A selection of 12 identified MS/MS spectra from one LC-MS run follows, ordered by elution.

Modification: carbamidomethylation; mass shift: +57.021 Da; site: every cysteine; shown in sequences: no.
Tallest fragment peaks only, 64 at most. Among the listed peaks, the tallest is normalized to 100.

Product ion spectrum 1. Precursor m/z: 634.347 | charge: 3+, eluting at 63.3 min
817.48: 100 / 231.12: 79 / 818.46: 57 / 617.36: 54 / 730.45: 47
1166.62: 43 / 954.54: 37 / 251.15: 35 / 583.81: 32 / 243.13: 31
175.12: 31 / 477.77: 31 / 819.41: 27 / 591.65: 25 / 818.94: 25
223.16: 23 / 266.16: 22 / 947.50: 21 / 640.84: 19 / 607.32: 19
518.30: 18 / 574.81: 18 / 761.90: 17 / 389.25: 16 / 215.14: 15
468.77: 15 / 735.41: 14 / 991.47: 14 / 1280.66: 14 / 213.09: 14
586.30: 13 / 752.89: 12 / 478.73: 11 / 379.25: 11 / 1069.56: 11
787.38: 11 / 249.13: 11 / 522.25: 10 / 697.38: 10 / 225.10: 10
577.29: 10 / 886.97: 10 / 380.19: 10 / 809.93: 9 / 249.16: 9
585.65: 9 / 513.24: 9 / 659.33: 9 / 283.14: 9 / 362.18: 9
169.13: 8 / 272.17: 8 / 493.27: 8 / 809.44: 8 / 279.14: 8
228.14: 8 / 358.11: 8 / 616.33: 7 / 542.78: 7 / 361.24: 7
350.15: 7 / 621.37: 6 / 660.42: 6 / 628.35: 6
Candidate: KHLEINPDHSIVETLR 99%
Residues whose order the peaks leave open: T14-L15
Fragment matches:
175.12: y1
213.09: PD internal
215.14: TL internal
223.16: HL-28 internal
225.10: HS internal
228.14: IN internal
243.13: LE internal
249.13: b2-17
251.15: HL internal
266.16: b2
350.15: PDH internal
361.24: b3-18
379.25: b3
380.19: HLE internal
389.25: y3
468.77: y8-18^2
477.77: y8^2
493.27: HLEI internal
518.30: y4
542.78: b9^2
574.81: y10-18^2
577.29: b10-18^2
583.81: y10^2
586.30: b10^2
591.65: y15^3
617.36: y5
621.37: b5
628.35: precursor-18^3
640.84: y11^2
697.38: y12^2
730.45: y6
735.41: b6
752.89: y13-18^2
761.90: y13^2
809.44: y14-18^2
809.93: y14-17^2
817.48: y7
886.97: y15^2
947.50: b8
954.54: y8
1069.56: y9
1166.62: y10
1280.66: y11

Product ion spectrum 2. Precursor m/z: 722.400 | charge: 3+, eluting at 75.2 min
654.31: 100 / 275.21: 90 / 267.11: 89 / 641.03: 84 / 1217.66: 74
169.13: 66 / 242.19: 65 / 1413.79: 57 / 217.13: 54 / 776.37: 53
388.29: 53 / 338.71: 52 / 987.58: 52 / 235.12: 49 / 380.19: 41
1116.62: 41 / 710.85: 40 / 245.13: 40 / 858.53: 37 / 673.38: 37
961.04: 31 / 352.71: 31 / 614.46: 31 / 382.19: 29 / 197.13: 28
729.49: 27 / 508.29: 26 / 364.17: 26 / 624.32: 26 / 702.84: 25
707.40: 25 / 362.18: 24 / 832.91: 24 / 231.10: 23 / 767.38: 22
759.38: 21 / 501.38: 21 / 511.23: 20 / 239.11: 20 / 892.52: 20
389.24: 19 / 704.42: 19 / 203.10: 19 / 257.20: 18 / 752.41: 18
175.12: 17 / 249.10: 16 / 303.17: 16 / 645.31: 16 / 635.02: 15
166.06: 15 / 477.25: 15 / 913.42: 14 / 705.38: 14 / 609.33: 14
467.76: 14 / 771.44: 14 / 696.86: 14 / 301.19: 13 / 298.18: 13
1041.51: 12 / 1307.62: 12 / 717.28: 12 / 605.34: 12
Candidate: FPHEIKPVTEEEDLILKK 99%
Residues whose order the peaks leave open: P7-V8
Fragment matches:
169.13: PV-28 internal
197.13: PV internal
203.10: TE-28 internal
217.13: a2
231.10: TE internal
235.12: PH internal
239.11: HE-28 internal
242.19: IK internal
245.13: b2
249.10: HE-18 internal
257.20: y2-18
267.11: HE internal
275.21: y2
298.18: PVT internal
362.18: HEI-18 internal
380.19: HEI internal
382.19: b3
388.29: y3
477.25: PHEI internal
501.38: y4
508.29: HEIK internal
511.23: b4
605.34: PHEIK internal
609.33: y10^2
614.46: y5
624.32: b5
641.03: y16^3
673.38: y17^3
707.40: y12^2
729.49: y6
752.41: b6
771.44: y13^2
776.37: b13^2
832.91: b14^2
858.53: y7
892.52: y15^2
961.04: y16^2
987.58: y8
1116.62: y9
1217.66: y10
1413.79: y12

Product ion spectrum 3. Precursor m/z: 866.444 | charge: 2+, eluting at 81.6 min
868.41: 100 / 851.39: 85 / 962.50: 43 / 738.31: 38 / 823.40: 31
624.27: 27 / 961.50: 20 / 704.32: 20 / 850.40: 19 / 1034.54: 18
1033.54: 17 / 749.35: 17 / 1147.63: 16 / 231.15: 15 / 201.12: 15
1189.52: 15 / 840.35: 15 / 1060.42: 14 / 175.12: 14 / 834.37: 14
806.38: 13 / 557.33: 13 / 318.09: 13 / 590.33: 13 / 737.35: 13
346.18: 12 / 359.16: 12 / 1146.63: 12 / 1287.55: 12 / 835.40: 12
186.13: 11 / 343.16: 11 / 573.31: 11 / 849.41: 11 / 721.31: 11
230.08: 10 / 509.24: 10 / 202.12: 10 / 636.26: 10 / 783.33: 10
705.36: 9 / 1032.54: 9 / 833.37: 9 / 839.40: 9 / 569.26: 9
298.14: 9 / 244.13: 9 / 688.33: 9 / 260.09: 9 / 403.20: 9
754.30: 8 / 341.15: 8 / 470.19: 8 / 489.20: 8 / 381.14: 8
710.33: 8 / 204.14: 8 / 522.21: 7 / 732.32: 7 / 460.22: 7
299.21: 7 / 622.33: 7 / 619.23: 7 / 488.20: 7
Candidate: EVSDGVIAPGYSPEALK 90%
Residues whose order the peaks leave open: E1-G5, P9-S12, P13-K17
Fragment matches:
201.12: a2
298.14: b3-18
470.19: b5-18
488.20: b5
557.33: y5
569.26: b6-18
573.31: y11^2
961.50: y9
1032.54: y10

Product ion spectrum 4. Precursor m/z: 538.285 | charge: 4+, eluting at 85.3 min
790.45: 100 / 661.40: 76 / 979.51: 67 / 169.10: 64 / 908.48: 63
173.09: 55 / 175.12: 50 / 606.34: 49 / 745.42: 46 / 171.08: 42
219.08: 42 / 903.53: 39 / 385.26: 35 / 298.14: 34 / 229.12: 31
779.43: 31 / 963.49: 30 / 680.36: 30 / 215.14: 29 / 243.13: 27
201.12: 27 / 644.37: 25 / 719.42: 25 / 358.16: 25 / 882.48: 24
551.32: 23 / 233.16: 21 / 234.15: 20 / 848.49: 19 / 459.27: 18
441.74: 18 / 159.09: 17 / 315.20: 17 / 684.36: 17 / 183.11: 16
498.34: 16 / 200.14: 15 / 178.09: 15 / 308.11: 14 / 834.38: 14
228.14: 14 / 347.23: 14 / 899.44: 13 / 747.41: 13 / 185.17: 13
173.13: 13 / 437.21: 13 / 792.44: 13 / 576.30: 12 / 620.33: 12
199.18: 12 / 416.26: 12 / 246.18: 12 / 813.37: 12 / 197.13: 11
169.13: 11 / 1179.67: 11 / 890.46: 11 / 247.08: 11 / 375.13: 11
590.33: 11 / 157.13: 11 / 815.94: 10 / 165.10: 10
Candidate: IFCVHGGLSPSIHTLDQIR 90%
Residues whose order the peaks leave open: I1-V4, G6-S9, P10-I12, L15-D16, Q17-I18
Fragment matches:
175.12: y1
233.16: a2
416.26: y3
441.74: y7^2
590.33: y10^2
644.37: y5
745.42: y6
747.41: y14^2
815.94: y15^2
882.48: y7
979.51: b18-18^2
1179.67: y10
Probable second peptide in the scan: TAIEYIPLR (2+, m/z 538.31): b2 173.09, y3 385.26, y4 498.34, y5 661.40, y6 790.45, y7 903.53

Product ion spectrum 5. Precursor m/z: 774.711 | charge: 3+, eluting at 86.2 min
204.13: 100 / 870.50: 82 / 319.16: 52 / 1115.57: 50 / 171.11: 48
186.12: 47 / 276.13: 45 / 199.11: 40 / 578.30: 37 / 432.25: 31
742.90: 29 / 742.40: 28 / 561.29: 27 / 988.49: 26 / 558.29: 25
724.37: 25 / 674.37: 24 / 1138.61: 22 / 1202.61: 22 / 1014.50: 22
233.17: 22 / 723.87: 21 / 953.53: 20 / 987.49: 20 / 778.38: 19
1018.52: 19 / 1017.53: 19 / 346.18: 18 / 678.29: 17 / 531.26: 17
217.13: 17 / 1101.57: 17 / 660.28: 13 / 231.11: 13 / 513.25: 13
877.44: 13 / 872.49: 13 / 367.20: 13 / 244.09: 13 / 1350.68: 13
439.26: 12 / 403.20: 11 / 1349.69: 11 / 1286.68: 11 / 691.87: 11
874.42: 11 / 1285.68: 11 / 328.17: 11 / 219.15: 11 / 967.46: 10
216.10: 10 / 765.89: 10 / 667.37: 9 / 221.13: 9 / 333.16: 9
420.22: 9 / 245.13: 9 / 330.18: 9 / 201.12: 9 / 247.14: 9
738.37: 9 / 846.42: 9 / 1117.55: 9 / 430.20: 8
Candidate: GAFIDQSQSFNIHVAEPNYGK 90%
Residues whose order the peaks leave open: G1-F3, D5-Q8, S9-I12, A15-E16, P17-N18, G20-K21
Fragment matches:
186.12: y2-18
204.13: y2
276.13: b3
367.20: y3
578.30: y5
738.37: y13^2
778.38: y7
877.44: y8
967.46: y17^2
1014.50: y9

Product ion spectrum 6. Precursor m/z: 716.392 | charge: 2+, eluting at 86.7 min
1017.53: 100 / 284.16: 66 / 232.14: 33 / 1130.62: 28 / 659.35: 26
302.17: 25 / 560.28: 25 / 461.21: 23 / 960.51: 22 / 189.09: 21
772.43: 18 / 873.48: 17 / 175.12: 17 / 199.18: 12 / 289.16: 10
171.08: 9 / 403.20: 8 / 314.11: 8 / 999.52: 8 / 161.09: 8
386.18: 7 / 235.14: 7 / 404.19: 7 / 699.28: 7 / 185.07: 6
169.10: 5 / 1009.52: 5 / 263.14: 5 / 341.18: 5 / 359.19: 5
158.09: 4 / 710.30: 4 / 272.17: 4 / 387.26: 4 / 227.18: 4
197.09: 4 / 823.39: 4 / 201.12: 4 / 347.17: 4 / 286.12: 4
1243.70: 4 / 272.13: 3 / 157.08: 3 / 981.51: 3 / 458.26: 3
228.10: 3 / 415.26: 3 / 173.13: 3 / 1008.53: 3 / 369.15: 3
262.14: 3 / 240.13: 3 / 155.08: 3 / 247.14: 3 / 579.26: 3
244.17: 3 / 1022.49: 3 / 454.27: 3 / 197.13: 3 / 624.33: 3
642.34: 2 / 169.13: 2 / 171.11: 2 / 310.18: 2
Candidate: TSLIGSTLVVGGDGR 99%
Residues whose order the peaks leave open: T1-S2, G12-D13
Fragment matches:
158.09: y1-17
161.09: a2
171.08: b2-18
171.11: IG internal
173.13: SL-28 internal
175.12: y1
189.09: b2
199.18: LI-28 internal
201.12: SL internal
227.18: LI internal
232.14: y2
284.16: b3-18
302.17: b3
359.19: IGST internal
386.18: y4-18
387.26: a4
404.19: y4
415.26: b4
461.21: y5
560.28: y6
659.35: y7
772.43: y8
873.48: y9
960.51: y10
999.52: y11-18
1017.53: y11
1130.62: y12
1243.70: y13

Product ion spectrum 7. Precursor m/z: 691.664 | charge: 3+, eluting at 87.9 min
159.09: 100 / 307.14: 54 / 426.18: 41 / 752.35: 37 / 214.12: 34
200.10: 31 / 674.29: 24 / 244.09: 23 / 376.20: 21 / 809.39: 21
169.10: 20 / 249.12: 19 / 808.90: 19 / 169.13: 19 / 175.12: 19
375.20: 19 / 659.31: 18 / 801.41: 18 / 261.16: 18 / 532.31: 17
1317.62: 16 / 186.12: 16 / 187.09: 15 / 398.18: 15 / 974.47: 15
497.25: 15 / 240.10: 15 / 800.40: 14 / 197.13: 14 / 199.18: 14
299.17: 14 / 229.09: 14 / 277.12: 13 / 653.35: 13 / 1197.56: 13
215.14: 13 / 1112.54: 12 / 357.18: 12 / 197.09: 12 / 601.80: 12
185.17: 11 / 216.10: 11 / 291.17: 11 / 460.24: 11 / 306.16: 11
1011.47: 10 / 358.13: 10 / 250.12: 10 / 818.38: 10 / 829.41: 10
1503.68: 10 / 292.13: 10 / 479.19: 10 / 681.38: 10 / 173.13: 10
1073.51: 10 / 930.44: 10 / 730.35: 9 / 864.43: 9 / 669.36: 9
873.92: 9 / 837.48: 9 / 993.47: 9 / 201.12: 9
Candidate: VNNELWDLDRPLEGDCK 99%
Residues whose order the peaks leave open: V1-N2, N3-E4, L8-D9, P11-E13, G14-D15, C16-K17
Fragment matches:
159.09: W immonium
186.12: a2
197.09: b2-17
214.12: b2
240.10: y4^2
307.14: y2
357.18: NEL internal
479.19: y4
601.80: y10^2
659.31: y11^2
752.35: y12^2
808.90: y13^2
809.39: y13^2 isotope
818.38: y7
930.44: y15^2
974.47: y8
1317.62: y11
1503.68: y12

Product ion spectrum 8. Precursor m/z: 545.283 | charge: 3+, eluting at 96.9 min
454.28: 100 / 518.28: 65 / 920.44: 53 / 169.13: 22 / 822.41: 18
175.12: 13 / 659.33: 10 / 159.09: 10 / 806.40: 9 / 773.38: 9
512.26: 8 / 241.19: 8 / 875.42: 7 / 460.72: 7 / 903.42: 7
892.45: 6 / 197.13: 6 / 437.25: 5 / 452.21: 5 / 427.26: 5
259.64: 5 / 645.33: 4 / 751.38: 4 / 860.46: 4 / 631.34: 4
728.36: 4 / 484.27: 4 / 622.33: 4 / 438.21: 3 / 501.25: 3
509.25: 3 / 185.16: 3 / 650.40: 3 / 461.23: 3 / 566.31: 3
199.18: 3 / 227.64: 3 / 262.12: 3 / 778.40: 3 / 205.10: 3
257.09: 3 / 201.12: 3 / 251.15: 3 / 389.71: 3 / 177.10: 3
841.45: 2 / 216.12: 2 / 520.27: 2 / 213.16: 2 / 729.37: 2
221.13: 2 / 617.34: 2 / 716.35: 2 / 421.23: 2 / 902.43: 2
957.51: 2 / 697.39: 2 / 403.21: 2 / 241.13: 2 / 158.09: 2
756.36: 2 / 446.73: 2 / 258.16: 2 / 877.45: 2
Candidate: FGGLHFFNPVPVM[Oxidation]R 99%
Residues whose order the peaks leave open: F1-G2, L4-H5, V12-M13
Fragment matches:
158.09: y1-17
169.13: PV-28 internal
175.12: y1
177.10: a2
197.13: PV internal
205.10: b2
227.64: y4-64^2
251.15: LH internal
258.16: y2-64
259.64: y4^2
262.12: b3
421.23: y3
452.21: b8-17^2
454.28: y4-64
460.72: b8^2
484.27: a5
501.25: y4-17
509.25: b9^2
512.26: b5
518.28: y4
617.34: y5
631.34: a6
650.40: y6-64
659.33: b6
778.40: a7
806.40: b7
902.43: b8-18
903.42: b8-17
920.44: b8

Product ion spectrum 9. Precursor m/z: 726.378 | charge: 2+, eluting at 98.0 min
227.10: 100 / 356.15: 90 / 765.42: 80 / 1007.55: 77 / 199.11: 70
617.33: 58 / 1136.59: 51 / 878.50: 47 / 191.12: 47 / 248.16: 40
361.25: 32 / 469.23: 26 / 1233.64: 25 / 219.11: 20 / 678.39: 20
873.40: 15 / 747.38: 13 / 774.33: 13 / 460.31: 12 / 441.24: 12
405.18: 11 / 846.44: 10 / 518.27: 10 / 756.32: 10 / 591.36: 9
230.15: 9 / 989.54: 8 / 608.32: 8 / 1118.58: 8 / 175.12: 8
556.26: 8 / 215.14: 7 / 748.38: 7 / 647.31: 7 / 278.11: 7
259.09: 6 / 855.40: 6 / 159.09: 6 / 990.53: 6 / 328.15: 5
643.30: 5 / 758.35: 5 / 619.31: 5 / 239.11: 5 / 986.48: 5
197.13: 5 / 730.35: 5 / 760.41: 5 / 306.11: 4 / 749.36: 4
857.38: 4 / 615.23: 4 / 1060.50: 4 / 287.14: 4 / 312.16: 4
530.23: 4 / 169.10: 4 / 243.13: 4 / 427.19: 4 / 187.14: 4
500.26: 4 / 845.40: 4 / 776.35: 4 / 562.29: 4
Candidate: FAPEEISSMVLTK 99%
Residues whose order the peaks leave open: F1-A2, T12-K13
Fragment matches:
169.10: AP internal
187.14: LT-28 internal
191.12: a2
197.13: LT-18 internal
199.11: PE-28 internal
215.14: LT internal
219.11: b2
227.10: PE internal
230.15: y2-18
243.13: EI internal
248.16: y2
259.09: EE internal
306.11: SSM internal
356.15: PEE internal
361.25: y3
405.18: SSMV internal
427.19: APEE internal
460.31: y4
469.23: PEEI internal
556.26: PEEIS internal
591.36: y5
608.32: y11-18^2
617.33: y11^2
643.30: PEEISS internal
678.39: y6
765.42: y7
878.50: y8
989.54: y9-18
990.53: y9-17
1007.55: y9
1118.58: y10-18
1136.59: y10
1233.64: y11

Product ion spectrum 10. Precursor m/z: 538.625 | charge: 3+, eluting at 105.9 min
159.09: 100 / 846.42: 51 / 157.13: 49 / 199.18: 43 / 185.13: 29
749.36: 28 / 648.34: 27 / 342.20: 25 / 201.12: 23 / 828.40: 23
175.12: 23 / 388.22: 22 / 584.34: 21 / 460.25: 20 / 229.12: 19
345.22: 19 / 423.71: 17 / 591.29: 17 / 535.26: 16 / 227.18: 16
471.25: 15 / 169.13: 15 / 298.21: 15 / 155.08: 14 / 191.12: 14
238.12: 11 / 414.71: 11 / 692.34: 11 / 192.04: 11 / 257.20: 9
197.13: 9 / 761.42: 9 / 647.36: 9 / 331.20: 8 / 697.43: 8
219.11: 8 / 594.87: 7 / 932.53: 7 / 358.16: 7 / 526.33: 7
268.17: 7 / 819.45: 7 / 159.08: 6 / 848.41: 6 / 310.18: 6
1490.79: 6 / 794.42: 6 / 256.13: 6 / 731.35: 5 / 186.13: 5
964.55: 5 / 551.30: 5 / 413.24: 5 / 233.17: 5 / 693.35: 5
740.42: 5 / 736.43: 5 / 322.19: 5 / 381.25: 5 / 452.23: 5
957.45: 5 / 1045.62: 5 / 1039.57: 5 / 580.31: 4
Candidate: AILLDLEPGTMDAVR 99%
Residues whose order the peaks leave open: A1-I2, L4-D5, L6-E7, A13-V14
Fragment matches:
157.13: a2
175.12: y1
185.13: b2
238.12: PGT-18 internal
256.13: PGT internal
298.21: b3
342.20: LLD internal
345.22: y3
358.16: DLE internal
414.71: y8-18^2
423.71: y8^2
460.25: y4
526.33: b5
591.29: y5
692.34: y6
731.35: y7-18
749.36: y7
828.40: y8-18
846.42: y8
957.45: y9-18
Probable second peptide in the scan: KKPVALLMHGLLGSADDWLLM[Oxidation]GPSK (5+, m/z 539.50): b2 257.20, y3 331.20, y4 388.22, y5 535.26, y6 648.34, y7 761.42

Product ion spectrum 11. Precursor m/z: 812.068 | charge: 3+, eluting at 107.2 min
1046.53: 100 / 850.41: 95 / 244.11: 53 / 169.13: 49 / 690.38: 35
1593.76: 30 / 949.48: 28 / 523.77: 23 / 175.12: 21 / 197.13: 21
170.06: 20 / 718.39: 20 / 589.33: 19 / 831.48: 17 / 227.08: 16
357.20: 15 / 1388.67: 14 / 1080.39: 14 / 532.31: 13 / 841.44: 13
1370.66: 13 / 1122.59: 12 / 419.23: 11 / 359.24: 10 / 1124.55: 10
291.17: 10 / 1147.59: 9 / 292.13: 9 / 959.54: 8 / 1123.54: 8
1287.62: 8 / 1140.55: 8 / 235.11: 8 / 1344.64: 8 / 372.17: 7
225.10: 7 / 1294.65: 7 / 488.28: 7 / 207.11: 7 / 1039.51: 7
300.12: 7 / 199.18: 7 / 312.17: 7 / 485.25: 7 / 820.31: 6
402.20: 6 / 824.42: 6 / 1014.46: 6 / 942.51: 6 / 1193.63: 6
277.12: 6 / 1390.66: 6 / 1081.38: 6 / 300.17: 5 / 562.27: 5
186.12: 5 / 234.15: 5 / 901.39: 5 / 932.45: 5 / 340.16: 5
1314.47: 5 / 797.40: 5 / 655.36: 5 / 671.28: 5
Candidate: WGILFSHPSDFTPVCTTELAR 99%
Residues whose order the peaks leave open: L4-H7, P8-D10, L19-A20
Fragment matches:
169.13: PV-28 internal
175.12: y1
197.13: PV internal
225.10: SH internal
244.11: b2
300.12: PSD internal
359.24: y3
372.17: FSH internal
485.25: LFSH internal
488.28: y4
523.77: y9^2
589.33: y5
690.38: y6
841.44: b7
850.41: y7
932.45: y8-17
949.48: y8
1039.51: y18^2
1046.53: y9
1124.55: y20^2
1140.55: b10
1147.59: y10
1287.62: b11
1294.65: y11
1370.66: b12-18
1388.67: b12
1593.76: y14

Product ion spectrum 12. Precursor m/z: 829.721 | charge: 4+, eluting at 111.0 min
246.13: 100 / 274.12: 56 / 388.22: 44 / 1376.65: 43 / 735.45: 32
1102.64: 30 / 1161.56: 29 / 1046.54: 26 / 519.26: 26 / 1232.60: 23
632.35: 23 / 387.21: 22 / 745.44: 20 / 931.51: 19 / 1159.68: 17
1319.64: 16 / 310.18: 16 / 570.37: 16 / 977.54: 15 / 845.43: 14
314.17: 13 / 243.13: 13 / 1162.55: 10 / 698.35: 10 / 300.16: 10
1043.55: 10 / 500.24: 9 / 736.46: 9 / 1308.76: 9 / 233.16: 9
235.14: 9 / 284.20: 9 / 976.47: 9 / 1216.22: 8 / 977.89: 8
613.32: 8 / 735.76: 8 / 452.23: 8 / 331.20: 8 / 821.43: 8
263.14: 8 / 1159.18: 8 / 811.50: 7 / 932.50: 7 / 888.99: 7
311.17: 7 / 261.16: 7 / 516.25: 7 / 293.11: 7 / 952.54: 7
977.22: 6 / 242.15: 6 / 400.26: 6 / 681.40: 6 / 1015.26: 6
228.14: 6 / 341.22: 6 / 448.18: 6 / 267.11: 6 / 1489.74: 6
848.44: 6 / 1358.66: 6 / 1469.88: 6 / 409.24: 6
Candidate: CLIEALDAILPPARPTDKPLRLPLQDVYK 90%
Residues whose order the peaks leave open: C1-L2, A5-L6, D7-I9, P11-D17, K18-D26, Y28-K29
Fragment matches:
246.13: a2
274.12: b2
300.16: ALD internal
310.18: y2
314.17: IEA internal
387.21: b3
409.24: y3
516.25: b4
735.45: y12^2
845.43: y7-17
977.22: y26^3
1102.64: y19^2
1159.18: y20^2
1159.68: y20^2 isotope
1308.76: y23^2
1469.88: y12

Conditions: The sample material stems from Bombyx mori. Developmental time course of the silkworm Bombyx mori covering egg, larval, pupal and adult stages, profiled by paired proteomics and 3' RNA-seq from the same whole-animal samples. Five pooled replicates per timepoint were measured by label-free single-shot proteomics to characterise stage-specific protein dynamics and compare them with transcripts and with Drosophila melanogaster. Enzyme: trypsin. Recorded with HCD fragmentation (instrument: Orbitrap Exploris 480).